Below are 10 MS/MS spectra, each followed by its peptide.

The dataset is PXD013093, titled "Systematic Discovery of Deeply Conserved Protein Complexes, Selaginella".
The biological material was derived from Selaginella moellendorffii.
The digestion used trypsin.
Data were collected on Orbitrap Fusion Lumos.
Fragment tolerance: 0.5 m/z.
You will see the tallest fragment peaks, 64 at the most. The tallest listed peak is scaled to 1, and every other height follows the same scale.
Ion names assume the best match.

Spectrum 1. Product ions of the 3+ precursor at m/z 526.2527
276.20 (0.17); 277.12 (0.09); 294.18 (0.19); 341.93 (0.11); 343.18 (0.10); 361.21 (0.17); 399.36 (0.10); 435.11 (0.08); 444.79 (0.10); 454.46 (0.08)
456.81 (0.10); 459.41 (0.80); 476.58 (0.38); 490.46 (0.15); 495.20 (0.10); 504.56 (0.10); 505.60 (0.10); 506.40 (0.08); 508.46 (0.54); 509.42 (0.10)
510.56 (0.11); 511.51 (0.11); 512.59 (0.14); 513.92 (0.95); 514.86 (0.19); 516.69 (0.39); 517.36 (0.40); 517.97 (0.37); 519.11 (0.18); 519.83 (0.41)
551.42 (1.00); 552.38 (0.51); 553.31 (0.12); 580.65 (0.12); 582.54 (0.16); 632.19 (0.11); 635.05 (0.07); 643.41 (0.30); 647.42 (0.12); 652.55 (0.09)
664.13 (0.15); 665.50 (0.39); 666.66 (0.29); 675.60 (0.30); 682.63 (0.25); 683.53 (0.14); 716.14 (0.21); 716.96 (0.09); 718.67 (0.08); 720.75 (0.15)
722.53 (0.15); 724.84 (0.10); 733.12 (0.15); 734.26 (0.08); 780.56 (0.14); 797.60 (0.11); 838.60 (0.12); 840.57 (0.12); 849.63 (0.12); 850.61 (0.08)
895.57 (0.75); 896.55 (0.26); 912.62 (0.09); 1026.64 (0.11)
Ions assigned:
y4: 454.46
y5 +P: 551.42
y6 +M: 682.63
y6++: 341.93
y7 +D: 797.60
y7++: 399.36
y8 +D: 912.62
y8++: 456.81
y12++: 664.13
y13++ +L: 720.75
b6: 665.50
b8 +DD: 895.57
b9 +M: 1026.64
b13++: 716.14
b6-H2O: 647.42
b7 or y7-NH3: 780.56
y6 13C: 683.53
b8 13C: 896.55
Candidate: HLDEGLDDMPAHVK, secure
Elemental formula: C67H105N19O23S
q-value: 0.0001

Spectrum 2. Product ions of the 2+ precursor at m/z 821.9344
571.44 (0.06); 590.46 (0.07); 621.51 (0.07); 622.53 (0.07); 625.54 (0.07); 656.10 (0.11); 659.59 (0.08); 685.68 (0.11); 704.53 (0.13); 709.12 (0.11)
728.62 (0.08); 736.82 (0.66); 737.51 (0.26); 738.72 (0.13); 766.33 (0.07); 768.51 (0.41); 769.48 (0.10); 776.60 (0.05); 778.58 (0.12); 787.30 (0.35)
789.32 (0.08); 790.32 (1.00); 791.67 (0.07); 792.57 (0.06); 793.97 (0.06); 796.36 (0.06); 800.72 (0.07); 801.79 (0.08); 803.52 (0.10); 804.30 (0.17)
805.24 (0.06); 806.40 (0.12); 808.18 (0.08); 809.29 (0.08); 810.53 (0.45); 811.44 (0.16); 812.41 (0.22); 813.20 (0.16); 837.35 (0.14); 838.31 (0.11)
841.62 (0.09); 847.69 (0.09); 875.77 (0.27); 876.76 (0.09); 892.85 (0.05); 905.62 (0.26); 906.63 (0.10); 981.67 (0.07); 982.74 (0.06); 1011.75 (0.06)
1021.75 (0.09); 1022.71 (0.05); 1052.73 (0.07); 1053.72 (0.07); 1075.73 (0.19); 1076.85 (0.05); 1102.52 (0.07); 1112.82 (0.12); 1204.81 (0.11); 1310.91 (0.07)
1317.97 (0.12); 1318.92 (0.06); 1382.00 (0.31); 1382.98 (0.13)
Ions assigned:
y6: 768.51
y7 +H: 905.62
y9 +GL: 1075.73
y10 +E: 1204.81
y11 +I: 1317.97
y11++: 659.59
y12++ +V: 709.12
b6: 625.54
b8 +LH: 875.77
b12: 1382.00
y6 13C: 769.48
b8 13C: 876.76
y7 13C: 906.63
y9 13C: 1076.85
y11 13C: 1318.92
b12 13C: 1382.98
Candidate: ILVIEGLHPM[+15.9949]FDSR, secure
Elemental formula: C74H119N19O21S
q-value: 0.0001

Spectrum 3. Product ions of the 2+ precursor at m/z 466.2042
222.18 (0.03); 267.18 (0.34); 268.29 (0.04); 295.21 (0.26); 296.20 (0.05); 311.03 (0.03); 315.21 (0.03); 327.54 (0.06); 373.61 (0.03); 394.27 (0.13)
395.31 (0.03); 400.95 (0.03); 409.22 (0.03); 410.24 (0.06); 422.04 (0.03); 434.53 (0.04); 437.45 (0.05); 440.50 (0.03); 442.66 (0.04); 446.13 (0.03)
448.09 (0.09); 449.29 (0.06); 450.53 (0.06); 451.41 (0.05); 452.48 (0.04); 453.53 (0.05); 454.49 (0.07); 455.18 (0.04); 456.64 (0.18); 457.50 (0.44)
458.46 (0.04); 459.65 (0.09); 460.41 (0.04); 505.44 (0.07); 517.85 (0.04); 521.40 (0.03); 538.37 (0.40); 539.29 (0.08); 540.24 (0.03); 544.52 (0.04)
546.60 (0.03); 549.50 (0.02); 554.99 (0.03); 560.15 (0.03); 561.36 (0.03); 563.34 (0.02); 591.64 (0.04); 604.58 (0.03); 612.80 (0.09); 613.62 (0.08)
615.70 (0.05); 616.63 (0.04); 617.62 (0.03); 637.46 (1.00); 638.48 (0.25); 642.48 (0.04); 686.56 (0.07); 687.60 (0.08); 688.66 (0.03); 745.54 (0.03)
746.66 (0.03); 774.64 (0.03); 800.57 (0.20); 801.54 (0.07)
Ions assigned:
y3 +M[+15.9949]DR: 437.45
y4 +T: 538.37
y5 +V: 637.46
y6 +Y: 800.57
b2 +MY: 295.21
b3 +V: 394.27
b5 +TM[+15.9949]: 642.48
a2: 267.18
precursor-H2O++: 457.50
b3 13C: 395.31
y4 13C: 539.29
y5 13C: 638.48
y6 13C: 801.54
Candidate: MYVTM[+15.9949]DR, secure
Elemental formula: C38H62N10O13S2
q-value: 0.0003

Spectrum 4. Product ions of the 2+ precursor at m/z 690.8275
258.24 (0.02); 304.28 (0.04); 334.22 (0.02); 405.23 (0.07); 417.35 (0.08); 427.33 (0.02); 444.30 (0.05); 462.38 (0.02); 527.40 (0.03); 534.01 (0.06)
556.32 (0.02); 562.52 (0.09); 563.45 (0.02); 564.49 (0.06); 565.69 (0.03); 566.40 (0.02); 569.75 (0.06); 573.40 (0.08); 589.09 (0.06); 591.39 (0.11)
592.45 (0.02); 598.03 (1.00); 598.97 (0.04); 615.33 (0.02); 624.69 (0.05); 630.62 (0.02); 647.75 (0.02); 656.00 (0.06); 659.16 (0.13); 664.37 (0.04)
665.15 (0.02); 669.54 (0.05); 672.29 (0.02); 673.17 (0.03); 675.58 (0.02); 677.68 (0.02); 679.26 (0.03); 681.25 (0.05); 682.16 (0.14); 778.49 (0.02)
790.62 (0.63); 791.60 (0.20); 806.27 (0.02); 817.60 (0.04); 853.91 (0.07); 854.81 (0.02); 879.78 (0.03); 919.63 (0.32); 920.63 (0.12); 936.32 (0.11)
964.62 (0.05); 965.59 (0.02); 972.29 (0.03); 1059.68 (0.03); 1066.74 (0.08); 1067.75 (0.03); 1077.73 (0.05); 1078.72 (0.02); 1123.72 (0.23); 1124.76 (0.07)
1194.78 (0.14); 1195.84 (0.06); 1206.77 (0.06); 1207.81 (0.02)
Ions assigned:
y2 +ER: 304.28
y3 +L: 417.35
y4 +F: 564.49
y6 +PE: 790.62
y7 +E: 919.63
y8 +M[+15.9949]: 1066.74
y8++: 534.01
y9 +G: 1123.72
y9++: 562.52
y10 +A: 1194.78
y10++: 598.03
b5: 462.38
b6 +E: 591.39
b8 +PE: 817.60
b9 +F: 964.62
b10 +L: 1077.73
b11 +E: 1206.77
b5-H2O: 444.30
b6-H2O: 573.40
b10-H2O: 1059.68
precursor-H2O++: 682.16
b6 13C: 592.45
y6 13C: 791.60
y7 13C: 920.63
b9 13C: 965.59
y8 13C: 1067.75
b10 13C: 1078.72
y9 13C: 1124.76
y10 13C: 1195.84
b11 13C: 1207.81
Candidate: SVAGM[+15.9949]EPEFLER, secure
Elemental formula: C59H93N15O21S
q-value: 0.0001

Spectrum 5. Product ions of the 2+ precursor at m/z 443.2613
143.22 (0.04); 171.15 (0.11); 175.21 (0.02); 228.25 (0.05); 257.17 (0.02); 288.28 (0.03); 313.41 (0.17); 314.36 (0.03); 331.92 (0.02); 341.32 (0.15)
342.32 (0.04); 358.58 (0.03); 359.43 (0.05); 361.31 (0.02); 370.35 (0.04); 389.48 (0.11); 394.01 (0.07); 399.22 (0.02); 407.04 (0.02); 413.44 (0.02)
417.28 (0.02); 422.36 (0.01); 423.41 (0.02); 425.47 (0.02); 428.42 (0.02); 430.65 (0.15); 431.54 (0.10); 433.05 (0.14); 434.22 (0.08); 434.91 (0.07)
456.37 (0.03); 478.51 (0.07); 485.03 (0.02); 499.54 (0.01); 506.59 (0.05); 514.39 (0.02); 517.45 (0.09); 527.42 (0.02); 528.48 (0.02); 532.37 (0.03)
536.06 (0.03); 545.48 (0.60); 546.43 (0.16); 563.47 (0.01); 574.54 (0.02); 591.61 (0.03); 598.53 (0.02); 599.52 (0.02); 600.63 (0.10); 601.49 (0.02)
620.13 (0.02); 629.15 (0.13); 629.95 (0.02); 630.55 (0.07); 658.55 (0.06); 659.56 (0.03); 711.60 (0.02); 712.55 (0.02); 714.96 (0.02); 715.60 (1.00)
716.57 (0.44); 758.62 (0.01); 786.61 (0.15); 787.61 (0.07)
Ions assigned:
y2 +IR: 288.28
y3 +A: 359.43
y5 +DA: 545.48
y6 +I: 658.55
y7 +G: 715.60
y8 +A: 786.61
y8++: 394.01
b2 +VA: 171.15
b3 +G: 228.25
b4 +I: 341.32
b5 +D: 456.37
b7 +AA: 598.53
b8 +I: 711.60
a2: 143.22
a4: 313.41
y5 13C: 546.43
y6 13C: 659.56
y7 13C: 716.57
y8 13C: 787.61
Candidate: VAGIDAAIR, secure
Elemental formula: C38H68N12O12
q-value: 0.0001

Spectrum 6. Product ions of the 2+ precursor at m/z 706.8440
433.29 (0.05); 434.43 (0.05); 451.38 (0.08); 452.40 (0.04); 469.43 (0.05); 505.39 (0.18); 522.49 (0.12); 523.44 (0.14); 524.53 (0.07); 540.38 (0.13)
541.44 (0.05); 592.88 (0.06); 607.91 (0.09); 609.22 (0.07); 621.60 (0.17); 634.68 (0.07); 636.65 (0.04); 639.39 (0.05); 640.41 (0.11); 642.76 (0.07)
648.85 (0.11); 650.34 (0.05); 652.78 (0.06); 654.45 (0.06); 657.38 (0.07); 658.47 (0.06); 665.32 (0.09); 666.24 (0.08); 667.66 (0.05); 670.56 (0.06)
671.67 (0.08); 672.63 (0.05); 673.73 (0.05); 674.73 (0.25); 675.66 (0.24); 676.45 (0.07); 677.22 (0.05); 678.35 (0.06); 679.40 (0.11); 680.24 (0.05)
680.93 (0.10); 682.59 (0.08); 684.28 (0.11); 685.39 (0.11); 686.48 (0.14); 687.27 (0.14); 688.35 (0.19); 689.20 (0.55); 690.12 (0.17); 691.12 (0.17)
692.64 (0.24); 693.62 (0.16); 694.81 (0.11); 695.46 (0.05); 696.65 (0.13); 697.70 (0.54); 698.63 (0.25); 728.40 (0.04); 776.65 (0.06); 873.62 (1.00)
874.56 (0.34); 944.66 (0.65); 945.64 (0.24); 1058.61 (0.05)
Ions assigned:
y6: 679.40
y7 +P: 776.65
y8 +P: 873.62
y9 +A: 944.66
y12++ +PTV: 621.60
b5: 469.43
b6 +A: 540.38
b5-H2O: 451.38
b6-NH3: 523.44
b6-H2O or y10++: 522.49
precursor-H2O++: 697.70
b6 13C: 541.44
y6 13C: 680.24
y8 13C: 874.56
y9 13C: 945.64
Candidate: NGPTVAPPSNDTSR, probable
Elemental formula: C57H93N19O23
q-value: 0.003

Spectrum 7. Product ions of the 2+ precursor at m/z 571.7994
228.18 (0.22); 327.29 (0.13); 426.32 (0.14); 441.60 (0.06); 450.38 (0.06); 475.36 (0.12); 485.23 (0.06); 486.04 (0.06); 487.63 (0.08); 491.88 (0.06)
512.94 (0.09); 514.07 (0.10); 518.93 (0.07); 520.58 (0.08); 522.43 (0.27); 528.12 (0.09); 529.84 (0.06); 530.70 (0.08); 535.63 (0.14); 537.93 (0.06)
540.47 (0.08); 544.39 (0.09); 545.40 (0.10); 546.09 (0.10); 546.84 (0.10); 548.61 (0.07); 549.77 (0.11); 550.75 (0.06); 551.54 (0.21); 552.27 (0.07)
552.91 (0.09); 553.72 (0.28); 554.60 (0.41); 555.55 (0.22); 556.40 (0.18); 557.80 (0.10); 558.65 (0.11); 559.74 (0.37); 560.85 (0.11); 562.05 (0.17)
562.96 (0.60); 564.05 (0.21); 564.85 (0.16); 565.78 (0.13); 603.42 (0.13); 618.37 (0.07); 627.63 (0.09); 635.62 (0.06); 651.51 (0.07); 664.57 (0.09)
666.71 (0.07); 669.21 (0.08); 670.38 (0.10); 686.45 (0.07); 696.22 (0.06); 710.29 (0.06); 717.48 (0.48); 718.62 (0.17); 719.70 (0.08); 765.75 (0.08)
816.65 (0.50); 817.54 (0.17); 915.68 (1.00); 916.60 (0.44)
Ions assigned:
y4: 475.36
y5 +Q: 603.42
y6 +N: 717.48
y7 +V: 816.65
y8 +V: 915.68
b2 +VQ: 228.18
b3 +V: 327.29
b4 +V: 426.32
b5 +N: 540.47
b6-NH3: 651.51
b5-H2O or y9++: 522.43
precursor-H2O++: 562.96
y6 13C: 718.62
y7 13C: 817.54
y8 13C: 916.60
Candidate: VQVVNQNGER, secure
Elemental formula: C46H79N17O17
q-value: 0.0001

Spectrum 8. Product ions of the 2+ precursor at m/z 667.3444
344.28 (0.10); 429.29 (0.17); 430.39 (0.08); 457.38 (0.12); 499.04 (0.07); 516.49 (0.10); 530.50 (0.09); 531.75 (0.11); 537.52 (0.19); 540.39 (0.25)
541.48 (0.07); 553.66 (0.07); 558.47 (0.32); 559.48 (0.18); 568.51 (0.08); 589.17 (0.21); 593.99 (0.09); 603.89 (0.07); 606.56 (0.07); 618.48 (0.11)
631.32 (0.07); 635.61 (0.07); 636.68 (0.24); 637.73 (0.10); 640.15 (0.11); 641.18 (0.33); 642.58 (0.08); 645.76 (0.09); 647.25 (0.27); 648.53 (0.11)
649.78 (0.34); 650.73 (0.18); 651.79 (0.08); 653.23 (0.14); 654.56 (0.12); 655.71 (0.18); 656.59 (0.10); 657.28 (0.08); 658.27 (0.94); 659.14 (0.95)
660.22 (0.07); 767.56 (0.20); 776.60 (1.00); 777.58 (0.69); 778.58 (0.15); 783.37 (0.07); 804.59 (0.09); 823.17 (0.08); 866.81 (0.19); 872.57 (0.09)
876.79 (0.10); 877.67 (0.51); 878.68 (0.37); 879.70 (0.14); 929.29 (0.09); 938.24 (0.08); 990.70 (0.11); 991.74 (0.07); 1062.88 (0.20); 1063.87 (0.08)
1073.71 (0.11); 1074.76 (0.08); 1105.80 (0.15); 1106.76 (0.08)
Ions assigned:
y7: 776.60
y8 +T: 877.67
y9 +I: 990.70
y10 +D: 1105.80
y10++: 553.66
b3 +VED: 344.28
b4 +I: 457.38
b5 +T: 558.47
b5-H2O: 540.39
a5: 530.50
precursor-H2O++: 658.27
b5-H2O 13C: 541.48
y9 13C: 991.74
y10 13C: 1106.76
Candidate: VEDITPSGFNVR, probable
Elemental formula: C58H92N16O20
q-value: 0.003

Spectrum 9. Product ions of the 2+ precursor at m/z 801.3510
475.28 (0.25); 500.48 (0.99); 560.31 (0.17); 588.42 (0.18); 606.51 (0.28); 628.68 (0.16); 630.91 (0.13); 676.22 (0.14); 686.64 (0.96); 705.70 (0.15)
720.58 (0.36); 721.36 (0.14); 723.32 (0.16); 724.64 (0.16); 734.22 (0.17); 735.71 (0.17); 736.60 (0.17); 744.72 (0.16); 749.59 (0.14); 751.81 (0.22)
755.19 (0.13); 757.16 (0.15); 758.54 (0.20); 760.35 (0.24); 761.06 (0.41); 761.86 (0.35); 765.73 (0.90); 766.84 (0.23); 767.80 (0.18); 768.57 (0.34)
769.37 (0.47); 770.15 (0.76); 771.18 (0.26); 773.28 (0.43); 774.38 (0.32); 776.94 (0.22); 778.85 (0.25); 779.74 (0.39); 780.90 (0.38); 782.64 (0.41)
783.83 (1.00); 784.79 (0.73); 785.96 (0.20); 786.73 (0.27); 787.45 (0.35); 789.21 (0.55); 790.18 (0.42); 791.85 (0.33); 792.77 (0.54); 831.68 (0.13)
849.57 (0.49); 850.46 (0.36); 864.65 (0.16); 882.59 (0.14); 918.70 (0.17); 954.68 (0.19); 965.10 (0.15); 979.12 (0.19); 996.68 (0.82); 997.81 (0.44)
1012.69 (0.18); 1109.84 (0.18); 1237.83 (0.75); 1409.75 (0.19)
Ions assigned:
y6: 720.58
y7 +E: 849.57
y8 +F: 996.68
y9 +I: 1109.84
b7: 882.59
b4-H2O: 475.28
b7-H2O: 864.65
b12-H2O: 1409.75
b5-H2O or y5-H2O: 588.42
y5 or b5: 606.51
precursor-H2O++: 792.77
y8 13C: 997.81
Candidate: ESEM[+15.9949]IFENQM[+15.9949]GVR, secure
Elemental formula: C65H104N18O25S2
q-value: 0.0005

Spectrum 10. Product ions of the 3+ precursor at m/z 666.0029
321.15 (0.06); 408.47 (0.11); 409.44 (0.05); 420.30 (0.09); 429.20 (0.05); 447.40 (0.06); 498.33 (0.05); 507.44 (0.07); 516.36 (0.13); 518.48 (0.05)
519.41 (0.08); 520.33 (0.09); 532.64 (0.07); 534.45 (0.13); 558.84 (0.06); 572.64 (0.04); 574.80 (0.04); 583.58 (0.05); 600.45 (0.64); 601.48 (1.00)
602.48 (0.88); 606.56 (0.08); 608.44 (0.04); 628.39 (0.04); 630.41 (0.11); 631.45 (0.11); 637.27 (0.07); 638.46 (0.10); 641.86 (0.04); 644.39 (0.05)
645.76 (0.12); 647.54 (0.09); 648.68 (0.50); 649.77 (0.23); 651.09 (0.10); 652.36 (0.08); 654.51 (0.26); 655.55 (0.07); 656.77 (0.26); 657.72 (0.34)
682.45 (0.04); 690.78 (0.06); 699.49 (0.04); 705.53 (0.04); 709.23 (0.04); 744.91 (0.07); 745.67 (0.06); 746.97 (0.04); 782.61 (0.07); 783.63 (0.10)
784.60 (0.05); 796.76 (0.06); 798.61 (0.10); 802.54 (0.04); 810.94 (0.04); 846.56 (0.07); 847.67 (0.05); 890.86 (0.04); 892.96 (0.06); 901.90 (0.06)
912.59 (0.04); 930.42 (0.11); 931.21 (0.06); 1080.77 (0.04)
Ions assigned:
y6: 699.49
y7 +V: 798.61
y16+++: 601.48
y17++ +G: 930.42
b5: 507.44
b6 +F: 654.51
b7 +E: 783.63
b15++: 846.56
y10-H2O++: 534.45
b6 13C: 655.55
b7 13C: 784.60
Candidate: HGAQIFEQTSVVQHEGTK, probable
Elemental formula: C86H134N26O29
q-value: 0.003